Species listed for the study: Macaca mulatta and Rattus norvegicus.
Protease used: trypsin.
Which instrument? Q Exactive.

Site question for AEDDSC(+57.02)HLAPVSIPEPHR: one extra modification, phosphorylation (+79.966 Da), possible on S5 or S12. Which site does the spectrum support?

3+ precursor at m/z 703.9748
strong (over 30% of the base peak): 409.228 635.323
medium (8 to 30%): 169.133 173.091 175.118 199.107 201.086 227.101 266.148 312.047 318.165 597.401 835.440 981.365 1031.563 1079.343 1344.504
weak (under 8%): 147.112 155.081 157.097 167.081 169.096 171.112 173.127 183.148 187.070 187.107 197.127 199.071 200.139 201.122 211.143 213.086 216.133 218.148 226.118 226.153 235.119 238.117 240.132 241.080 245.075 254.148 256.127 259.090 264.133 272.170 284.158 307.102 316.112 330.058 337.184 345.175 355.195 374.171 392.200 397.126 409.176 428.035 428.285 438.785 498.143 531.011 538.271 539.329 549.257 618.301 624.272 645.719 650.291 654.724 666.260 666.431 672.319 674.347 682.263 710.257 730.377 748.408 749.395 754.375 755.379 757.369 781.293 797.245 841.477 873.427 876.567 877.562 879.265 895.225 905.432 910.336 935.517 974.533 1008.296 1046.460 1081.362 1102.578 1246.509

It sits on S5: AEDDS(+79.97)C(+57.02)HLAPVSIPEPHR. Looking at y7 at 835.440, y9 at 1031.563 and b9 at 1079.343, the match is with S5, not with S12.

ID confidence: 99%
Peak assignments: 169.096 is AP internal, 169.133 is PV-28 internal, 173.091 is a2, 173.127 is SI-28 internal, 175.118 is y1, 183.148 is IP-28 internal, 187.107 is VS internal, 197.127 is PV internal, 199.107 is PE-28 internal, 201.086 is b2, 201.122 is SI internal, 211.143 is IP internal, 227.101 is PE internal, 235.119 is PH internal, 245.075 is ED internal, 266.148 is PVS-18 internal, 284.158 is PVS internal, 316.112 is b3, 318.165 is y5^2, 355.195 is APVS internal, 392.200 is y3-17, 409.228 is y3, 538.271 is y4, 618.301 is y5-17, 635.323 is y5, 748.408 is y6, 797.245 is b7-98, 835.440 is y7, 895.225 is b7, 910.336 is b8-98, 981.365 is b9-98, 1031.563 is y9, 1079.343 is b9